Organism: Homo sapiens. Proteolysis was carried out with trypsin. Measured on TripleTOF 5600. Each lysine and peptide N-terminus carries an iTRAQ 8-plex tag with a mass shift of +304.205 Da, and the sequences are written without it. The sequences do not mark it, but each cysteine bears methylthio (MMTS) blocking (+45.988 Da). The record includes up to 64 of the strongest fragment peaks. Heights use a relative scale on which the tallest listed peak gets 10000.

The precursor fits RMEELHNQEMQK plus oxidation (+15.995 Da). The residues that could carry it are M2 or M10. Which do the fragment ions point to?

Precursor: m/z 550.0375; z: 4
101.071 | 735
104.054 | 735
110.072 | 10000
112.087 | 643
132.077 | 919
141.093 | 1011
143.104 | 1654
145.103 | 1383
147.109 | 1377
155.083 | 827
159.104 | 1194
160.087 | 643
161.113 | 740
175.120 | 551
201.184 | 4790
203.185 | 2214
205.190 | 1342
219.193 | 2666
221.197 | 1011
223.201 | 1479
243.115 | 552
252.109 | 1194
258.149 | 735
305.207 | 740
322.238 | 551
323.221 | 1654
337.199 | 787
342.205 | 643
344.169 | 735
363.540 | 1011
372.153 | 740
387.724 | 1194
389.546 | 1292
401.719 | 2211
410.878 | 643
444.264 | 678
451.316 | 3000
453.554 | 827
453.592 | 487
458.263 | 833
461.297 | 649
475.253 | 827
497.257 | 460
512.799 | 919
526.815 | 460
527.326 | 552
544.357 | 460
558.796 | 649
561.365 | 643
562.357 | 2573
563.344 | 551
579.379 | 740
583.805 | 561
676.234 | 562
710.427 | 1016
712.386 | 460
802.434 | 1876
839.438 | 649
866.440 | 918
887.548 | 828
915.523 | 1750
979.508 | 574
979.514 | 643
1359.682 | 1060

Evidence: b6++ at 558.796, y3+ at 710.427 and b4+ at 866.440. Fits M2. Does not fit M10. The position is M2, as in RM(ox)EELHNQEMQK.

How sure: very strong
What each peak is: 101.071: imm Q, 104.054: imm M, 110.072: imm H, 112.087: imm R-NH3, 372.153: internal NQE, 410.878: b7+++, 451.316: y1+, 475.253: y5-H2O++, 544.357: b2-CH4SO+, 558.796: b6++, 561.365: y2-H2O+, 562.357: y2-NH3+, 579.379: y2+, 710.427: y3+, 802.434: b4-CH4SO+, 866.440: b4+, 915.523: b5-CH4SO+, 979.514: b5+